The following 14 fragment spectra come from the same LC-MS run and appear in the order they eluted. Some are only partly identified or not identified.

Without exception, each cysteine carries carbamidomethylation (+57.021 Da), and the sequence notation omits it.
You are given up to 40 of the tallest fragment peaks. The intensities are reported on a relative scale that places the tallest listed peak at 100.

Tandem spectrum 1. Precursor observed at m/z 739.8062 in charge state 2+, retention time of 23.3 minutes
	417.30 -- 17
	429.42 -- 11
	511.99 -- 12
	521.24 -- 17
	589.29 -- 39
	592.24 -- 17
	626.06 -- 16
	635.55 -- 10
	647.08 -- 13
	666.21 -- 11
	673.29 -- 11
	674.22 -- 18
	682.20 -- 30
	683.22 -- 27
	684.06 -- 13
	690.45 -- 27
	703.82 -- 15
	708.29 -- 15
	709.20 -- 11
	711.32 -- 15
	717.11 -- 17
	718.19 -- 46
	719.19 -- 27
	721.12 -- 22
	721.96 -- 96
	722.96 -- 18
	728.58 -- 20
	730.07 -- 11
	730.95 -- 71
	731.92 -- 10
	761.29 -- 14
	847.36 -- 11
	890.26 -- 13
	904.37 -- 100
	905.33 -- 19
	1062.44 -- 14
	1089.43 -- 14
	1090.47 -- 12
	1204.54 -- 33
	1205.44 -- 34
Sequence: ICDGQ(deam)GEEGDIER
Confidence: 95%
Other possibilities: none close
Formula: C57H91N17O27S | Theoretical neutral mass: 1477.5991 Da | Error: -0.8 ppm | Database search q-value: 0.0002
What each peak is:
417.30  y3
589.29  y5
718.19  y6
847.36  y7
904.37  y8
1090.47  y10
1205.44  y11
761.29  b7
890.26  b8
1062.44  b10
730.95  precursor-H2O^2
719.19  y6+i
905.33  y8+i

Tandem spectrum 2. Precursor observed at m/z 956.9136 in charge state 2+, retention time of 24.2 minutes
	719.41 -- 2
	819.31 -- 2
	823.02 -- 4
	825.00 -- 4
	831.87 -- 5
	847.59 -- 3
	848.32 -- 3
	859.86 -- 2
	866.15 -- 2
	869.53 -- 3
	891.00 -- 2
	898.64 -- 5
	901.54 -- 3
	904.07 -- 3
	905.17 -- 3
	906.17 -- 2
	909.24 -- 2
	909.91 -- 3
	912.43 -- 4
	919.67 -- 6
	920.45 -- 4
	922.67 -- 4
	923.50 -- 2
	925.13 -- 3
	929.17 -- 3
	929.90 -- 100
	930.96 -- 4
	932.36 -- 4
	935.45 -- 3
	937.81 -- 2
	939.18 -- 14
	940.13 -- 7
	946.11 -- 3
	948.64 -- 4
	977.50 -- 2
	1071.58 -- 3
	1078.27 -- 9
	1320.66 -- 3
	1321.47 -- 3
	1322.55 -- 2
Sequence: SYNN(deam)LNQTEEETAENR
Confidence: 30%
Other possibilities: SYNNLN(deam)QTEEETAENR - 25%; SYN(deam)NLNQTEEETAENR - 20%; SYNNLNQ(deam)TEEETAENR - 5%
What each peak is for the first candidate:
719.41  y6
848.32  y7
977.50  y8
1078.27  y9
1320.66  y11
1321.47  y11+i

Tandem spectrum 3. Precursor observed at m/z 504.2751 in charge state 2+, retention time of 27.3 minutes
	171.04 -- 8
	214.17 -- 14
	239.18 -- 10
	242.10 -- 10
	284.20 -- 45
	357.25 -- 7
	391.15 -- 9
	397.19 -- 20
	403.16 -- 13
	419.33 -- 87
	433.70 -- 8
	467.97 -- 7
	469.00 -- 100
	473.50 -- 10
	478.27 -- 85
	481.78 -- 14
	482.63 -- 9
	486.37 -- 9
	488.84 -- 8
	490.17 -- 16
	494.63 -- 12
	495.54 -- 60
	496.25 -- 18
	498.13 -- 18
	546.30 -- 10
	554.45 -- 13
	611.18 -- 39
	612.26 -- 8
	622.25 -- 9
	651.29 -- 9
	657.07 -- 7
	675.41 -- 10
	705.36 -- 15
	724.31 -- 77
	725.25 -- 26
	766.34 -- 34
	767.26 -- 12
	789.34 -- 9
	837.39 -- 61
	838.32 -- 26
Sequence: GIIIDYN(deam)AK
Confidence: 90%
Other possibilities: none close
Formula: C46H74N10O15 | Theoretical neutral mass: 1006.5335 Da | Error: +2.1 ppm | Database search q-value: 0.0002
What each peak is:
496.25  y4
611.18  y5
724.31  y6
837.39  y7
419.33  y7^2
171.04  b2
284.20  b3
397.19  b4
675.41  b6
495.54  precursor-H2O^2
612.26  y5+i
725.25  y6+i
838.32  y7+i

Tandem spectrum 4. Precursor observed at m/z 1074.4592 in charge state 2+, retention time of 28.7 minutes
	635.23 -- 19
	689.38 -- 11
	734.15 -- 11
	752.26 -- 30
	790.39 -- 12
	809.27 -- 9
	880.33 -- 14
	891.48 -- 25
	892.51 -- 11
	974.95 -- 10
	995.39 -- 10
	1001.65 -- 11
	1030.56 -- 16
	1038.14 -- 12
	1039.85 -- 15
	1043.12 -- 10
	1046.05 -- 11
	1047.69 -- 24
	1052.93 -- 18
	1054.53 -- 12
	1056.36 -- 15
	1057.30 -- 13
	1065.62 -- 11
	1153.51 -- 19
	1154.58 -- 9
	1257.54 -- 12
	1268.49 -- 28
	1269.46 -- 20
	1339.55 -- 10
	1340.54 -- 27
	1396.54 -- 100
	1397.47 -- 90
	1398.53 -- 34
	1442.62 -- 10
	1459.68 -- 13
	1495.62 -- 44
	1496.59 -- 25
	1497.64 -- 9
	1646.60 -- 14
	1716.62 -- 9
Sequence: EACEYVGADDFTTN(deam)AAEGVK
Confidence: 90%
Other possibilities: none close
Formula: C90H134N22O37S | Theoretical neutral mass: 2146.9001 Da | Error: +1.7 ppm | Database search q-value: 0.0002
What each peak is:
689.38  y7
790.39  y8
891.48  y9
1153.51  y11
1268.49  y12
1339.55  y13
1396.54  y14
1495.62  y15
752.26  b6
809.27  b7
880.33  b8
995.39  b9
1257.54  b11
1459.68  b13
1716.62  b16
635.23  b5-H2O
734.15  b6-H2O
1340.54  b12-H2O
1065.62  precursor-H2O^2
892.51  y9+i
1154.58  y11+i
1269.46  y12+i
1397.47  y14+i
1496.59  y15+i

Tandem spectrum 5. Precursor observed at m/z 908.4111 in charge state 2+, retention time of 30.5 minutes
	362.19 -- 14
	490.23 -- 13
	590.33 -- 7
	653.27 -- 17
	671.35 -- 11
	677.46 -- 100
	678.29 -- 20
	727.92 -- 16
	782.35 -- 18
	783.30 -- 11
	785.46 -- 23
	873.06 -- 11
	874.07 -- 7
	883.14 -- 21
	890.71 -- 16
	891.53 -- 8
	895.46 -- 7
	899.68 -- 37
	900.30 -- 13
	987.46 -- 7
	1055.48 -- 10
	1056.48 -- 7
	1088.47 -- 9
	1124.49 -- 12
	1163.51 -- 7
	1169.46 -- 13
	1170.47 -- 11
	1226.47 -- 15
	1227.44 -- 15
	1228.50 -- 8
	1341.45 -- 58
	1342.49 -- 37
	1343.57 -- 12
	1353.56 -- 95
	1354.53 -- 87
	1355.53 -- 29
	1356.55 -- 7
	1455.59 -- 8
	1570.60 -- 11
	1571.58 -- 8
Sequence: FVDLN(deam)GNCIEYDEVK
Confidence: 98%
Other possibilities: none close
Formula: C79H118N18O29S | Theoretical neutral mass: 1814.8033 Da | Error: +2.4 ppm | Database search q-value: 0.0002
What each peak is:
490.23  y4
653.27  y5
782.35  y6
895.46  y7
1055.48  y8
1169.46  y9
1226.47  y10
1341.45  y11
671.35  y11^2
727.92  y12^2
785.46  y13^2
362.19  b3
590.33  b5
1163.51  b10
1570.60  b13
899.68  precursor-H2O^2
783.30  y6+i
1056.48  y8+i
1170.47  y9+i
1227.44  y10+i
1342.49  y11+i
1571.58  b13+i

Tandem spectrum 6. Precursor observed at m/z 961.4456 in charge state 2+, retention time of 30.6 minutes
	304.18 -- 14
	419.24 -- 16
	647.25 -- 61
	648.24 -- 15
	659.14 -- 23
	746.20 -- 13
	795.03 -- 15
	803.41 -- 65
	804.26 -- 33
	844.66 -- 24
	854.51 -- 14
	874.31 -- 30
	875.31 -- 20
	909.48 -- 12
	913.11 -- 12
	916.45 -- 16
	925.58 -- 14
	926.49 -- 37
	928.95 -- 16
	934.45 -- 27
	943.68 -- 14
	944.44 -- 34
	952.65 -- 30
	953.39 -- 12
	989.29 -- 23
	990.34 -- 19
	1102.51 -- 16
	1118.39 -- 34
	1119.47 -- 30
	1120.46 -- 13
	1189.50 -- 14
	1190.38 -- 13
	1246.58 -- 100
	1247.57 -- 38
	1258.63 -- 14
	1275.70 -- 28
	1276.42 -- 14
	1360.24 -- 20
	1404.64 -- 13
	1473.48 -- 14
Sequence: SFVDNLGAQ(deam)DAGVEVDER
Confidence: 95%
Other possibilities: none close
Formula: C80H124N22O33 | Theoretical neutral mass: 1920.8701 Da | Error: +3.4 ppm | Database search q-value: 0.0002
What each peak is:
304.18  y2
419.24  y3
647.25  y5
746.20  y6
803.41  y7
874.31  y8
989.29  y9
1118.39  y10
1189.50  y11
1246.58  y12
1473.48  y14
795.03  y15^2
844.66  y16^2
1275.70  b13
1404.64  b14
659.14  b6-NH3
916.45  b9-NH3
1102.51  b11-NH3
1258.63  b13-NH3
952.65  precursor-H2O^2
875.31  y8+i
990.34  y9+i
1190.38  y11+i
1247.57  y12+i

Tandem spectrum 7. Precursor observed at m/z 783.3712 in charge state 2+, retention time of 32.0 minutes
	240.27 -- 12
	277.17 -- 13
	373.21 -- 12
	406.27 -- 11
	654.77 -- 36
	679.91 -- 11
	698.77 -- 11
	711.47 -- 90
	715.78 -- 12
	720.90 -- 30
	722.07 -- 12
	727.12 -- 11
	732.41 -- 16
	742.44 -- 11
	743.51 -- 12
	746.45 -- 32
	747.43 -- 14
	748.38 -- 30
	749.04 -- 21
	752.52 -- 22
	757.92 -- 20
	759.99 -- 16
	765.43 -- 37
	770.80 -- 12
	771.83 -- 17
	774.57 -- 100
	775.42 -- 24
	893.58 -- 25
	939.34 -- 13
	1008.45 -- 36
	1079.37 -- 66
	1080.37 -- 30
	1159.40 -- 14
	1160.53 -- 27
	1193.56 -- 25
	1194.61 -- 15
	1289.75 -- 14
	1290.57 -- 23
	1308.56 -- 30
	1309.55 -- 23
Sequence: GSLN(deam)NADFEEVLEK
Confidence: 70%
Other possibilities: GSLNN(deam)ADFEEVLEK - 30%
What each peak is for the first candidate:
746.45  y6
893.58  y7
1008.45  y8
1079.37  y9
1193.56  y10
1308.56  y11
654.77  y11^2
711.47  y12^2
373.21  b4
1290.57  b12
240.27  b3-H2O
1159.40  b11-H2O
1160.53  b11-NH3
774.57  precursor-H2O^2
747.43  y6+i
1080.37  y9+i
1194.61  y10+i
1309.55  y11+i

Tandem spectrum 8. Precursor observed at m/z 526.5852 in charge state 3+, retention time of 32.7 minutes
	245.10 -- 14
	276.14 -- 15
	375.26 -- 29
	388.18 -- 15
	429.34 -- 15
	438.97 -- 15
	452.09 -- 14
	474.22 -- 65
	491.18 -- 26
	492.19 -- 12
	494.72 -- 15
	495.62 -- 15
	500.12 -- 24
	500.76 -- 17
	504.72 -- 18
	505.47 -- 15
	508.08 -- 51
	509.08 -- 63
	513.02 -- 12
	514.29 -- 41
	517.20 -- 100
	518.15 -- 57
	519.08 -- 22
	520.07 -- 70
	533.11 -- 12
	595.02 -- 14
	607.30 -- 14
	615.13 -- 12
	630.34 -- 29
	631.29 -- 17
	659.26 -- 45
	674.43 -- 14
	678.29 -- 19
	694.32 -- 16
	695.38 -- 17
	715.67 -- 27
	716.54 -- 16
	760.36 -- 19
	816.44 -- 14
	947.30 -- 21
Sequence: NDDTSVEDALEQLK selected as M+1
Confidence: 90%
Other possibilities: none close
Formula: C64H105N17O29 | Theoretical neutral mass: 1575.7264 Da | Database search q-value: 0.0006
What each peak is:
388.18  y3
517.20  y4
630.34  y5
816.44  y7
674.43  y12^2
533.11  b5
438.97  b8^2
947.30  b9
474.22  b9^2
659.26  b12^2
715.67  b13^2
615.13  b6-NH3
520.07  precursor-H2O^3

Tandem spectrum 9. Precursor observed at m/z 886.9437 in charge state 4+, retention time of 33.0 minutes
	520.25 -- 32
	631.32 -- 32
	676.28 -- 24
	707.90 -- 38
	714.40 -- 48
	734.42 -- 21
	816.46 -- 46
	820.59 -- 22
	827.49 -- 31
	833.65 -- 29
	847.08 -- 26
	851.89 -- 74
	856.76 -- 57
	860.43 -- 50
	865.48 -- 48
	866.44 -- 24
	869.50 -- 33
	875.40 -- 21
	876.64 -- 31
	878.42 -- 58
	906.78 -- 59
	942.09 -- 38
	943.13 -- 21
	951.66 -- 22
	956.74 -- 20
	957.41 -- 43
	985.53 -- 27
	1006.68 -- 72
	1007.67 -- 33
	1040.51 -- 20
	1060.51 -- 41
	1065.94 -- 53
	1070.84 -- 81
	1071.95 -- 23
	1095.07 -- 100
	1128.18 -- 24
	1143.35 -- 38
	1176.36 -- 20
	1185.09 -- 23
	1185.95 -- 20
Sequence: DFSPTQSITAQDIQENEATISNIPINDQKPTK selected as M+1
Confidence: 90%
Other possibilities: none close
Formula: C151H243N41O57 | Theoretical neutral mass: 3542.7377 Da | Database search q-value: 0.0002
What each peak is:
1040.51  y9
734.42  y13^2
820.59  y15^2
942.09  y17^2
1006.68  y18^2
1070.84  y19^2
714.40  y19^3
1185.09  y21^2
856.76  y23^3
1065.94  y29^3
676.28  b6
1176.36  b11 or y21-NH3^2

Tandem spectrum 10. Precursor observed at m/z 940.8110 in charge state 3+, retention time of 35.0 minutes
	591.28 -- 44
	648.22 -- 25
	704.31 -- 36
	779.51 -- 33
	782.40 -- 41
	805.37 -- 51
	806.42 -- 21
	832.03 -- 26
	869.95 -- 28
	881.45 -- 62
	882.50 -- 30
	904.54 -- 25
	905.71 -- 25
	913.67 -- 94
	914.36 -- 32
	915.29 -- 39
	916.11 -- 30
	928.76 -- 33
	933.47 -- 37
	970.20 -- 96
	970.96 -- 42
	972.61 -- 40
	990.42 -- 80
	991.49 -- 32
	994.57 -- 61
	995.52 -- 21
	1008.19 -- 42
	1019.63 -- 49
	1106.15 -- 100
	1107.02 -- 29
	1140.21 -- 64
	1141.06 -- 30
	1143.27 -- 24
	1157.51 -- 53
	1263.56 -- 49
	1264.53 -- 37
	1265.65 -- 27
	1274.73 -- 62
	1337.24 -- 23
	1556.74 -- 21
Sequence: AVTPGQEVVLYDGQVCLGGATIDSIEK selected as M+1
Confidence: 90%
Other possibilities: none close
Formula: C122H199N31O43S | Theoretical neutral mass: 2818.4059 Da | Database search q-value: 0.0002
What each peak is:
591.28  y5
704.31  y6
805.37  y7
933.47  y9
990.42  y10
1263.56  y12
832.03  y16^2
913.67  y17^2
970.20  y18^2
1019.63  y19^2
1274.73  y24^2
782.40  b8
881.45  b9
994.57  b10
1157.51  b11
1556.74  b15
915.29  b17^2
972.61  b19^2
1008.19  b20^2
1337.24  b26^2
904.54  y17-H2O^2
1106.15  b22-H2O^2
806.42  y7+i
882.50  b9+i
991.49  y10+i
995.52  b10+i
1264.53  y12+i

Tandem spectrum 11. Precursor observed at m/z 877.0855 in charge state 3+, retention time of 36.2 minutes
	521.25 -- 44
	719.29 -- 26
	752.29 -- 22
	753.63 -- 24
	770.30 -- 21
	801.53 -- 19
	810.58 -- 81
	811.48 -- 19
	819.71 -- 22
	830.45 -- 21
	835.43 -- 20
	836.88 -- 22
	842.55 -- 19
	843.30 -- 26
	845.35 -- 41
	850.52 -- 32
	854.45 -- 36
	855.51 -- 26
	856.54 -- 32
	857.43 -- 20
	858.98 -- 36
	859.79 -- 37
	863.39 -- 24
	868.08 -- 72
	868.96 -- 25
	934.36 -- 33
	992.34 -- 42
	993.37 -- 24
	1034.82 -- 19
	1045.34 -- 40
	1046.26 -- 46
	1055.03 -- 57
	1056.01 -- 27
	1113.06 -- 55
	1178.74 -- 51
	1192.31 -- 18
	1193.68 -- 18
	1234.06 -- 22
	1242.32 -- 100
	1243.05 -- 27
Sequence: AFKEEQYDLLAETVEN(deam)NLDMQK
Confidence: 50%
Other possibilities: AFKEEQYDLLAETVENN(deam)LDMQK - 30%
What each peak is for the first candidate:
521.25  y4
863.39  y7
992.34  y8
1192.31  y10
753.63  y13^2
719.29  b12^2
770.30  b13^2
819.71  b14^2
1055.03  b18^2
1242.32  b21^2
993.37  y8+i

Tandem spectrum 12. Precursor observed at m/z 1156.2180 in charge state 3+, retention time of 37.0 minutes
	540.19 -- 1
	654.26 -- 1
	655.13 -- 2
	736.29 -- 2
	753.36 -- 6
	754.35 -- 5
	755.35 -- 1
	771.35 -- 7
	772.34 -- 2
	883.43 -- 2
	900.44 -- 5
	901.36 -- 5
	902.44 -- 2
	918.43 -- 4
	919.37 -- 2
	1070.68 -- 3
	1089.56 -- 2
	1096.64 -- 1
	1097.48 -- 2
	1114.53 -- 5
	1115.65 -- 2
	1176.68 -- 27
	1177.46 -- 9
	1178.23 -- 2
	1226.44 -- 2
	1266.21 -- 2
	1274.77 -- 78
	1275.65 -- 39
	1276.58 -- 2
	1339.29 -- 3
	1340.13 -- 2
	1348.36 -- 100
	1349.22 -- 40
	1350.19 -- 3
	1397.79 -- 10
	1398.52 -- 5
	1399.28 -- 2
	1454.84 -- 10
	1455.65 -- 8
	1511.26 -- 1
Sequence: TVDELNVFPVPDGDTGTNMSLTFSHSVSELEK selected as M+1
Confidence: 90%
Other possibilities: none close
Formula: C150H233N37O55S | Theoretical neutral mass: 3464.6293 Da
What each peak is:
1070.68  y20^2
1176.68  y22^2
1274.77  y24^2
1348.36  y25^2
1397.79  y26^2
1454.84  y27^2
771.35  b7
918.43  b8
1114.53  b10
1339.29  y25-H2O^2
753.36  b7-H2O
900.44  b8-H2O
772.34  b7+i
919.37  b8+i
1115.65  b10+i

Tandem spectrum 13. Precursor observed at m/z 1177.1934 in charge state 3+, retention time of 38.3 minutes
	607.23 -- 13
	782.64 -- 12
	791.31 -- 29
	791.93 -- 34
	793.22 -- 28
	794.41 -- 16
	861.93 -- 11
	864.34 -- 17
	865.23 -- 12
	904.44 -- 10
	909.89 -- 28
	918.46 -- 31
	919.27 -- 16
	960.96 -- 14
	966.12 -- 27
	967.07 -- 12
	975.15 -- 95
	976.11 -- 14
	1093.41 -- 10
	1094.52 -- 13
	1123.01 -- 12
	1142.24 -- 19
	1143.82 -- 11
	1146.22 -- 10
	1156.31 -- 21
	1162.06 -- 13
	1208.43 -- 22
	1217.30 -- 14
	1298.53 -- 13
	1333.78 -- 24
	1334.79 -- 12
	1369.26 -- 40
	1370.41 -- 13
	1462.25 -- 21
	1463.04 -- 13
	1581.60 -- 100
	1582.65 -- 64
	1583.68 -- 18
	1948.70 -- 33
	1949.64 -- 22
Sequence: EWTMAHN(deam)GNIYSGMELLPYLDTQAGETDSER
Confidence: 60%
Other possibilities: EWTMAHNGN(deam)IYSGMELLPYLDTQAGETDSER - 10%
What each peak is for the first candidate:
607.23  y5
793.22  y7
864.34  y8
1093.41  y10
1208.43  y11
1581.60  y14
791.31  y14^2
904.44  y16^2
861.93  b15^2
918.46  b16^2
1948.70  b17
975.15  b17^2
1333.78  b23^2
1369.26  b24^2
1462.25  b26^2
794.41  y7+i
865.23  y8+i
1582.65  y14+i
1949.64  b17+i

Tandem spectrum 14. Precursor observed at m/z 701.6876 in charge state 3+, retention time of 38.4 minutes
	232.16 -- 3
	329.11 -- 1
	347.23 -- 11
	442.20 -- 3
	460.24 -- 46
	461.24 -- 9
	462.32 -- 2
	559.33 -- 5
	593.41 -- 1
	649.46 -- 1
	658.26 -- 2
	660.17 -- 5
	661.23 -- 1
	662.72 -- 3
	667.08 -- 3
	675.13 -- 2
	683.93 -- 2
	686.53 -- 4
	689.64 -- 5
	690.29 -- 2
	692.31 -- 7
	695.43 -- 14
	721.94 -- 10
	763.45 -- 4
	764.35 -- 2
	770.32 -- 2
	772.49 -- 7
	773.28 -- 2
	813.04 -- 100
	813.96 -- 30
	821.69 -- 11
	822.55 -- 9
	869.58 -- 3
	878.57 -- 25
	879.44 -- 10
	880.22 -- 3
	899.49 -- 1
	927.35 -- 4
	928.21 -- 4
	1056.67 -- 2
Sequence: VPNIDQFIEEEGATVLN(deam)GR selected as M+1
Confidence: 85%
Other possibilities: none close
Formula: C91H144N24O33 | Theoretical neutral mass: 2101.0328 Da
What each peak is:
232.16  y2
347.23  y3
460.24  y4
559.33  y5
660.17  y6
667.08  b6
927.35  b8
686.53  b12^2
721.94  b13^2
772.49  b14^2
821.69  b15^2
878.57  b16^2
442.20  y4-H2O
763.45  b14-H2O^2
813.04  b15-H2O^2
869.58  b16-H2O^2
695.43  precursor-H2O^3
461.24  y4+i
661.23  y6+i

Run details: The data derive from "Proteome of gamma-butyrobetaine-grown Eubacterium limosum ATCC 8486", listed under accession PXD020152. Origin (species): Eubacterium limosum. Cells lysed (RIPA, urea/thiourea), TCA precipitated, reduced, alkylated, trypsin digested; online 2D LC (high-pH C18 in 8 fractions, then low-pH C18) on Orbitrap Fusion, data-dependent MS/MS. Experimental condition: strain: ATCC 8486; genome: CP019962.1; material: cells; treatment: gamma-butyrobetaine as growth substrate; dose: 50 mM; medium: defined anaerobic low salt medium. Cleavage enzyme: trypsin. The measurements were made on Orbitrap Fusion. Fragment tolerance: 0.5 m/z.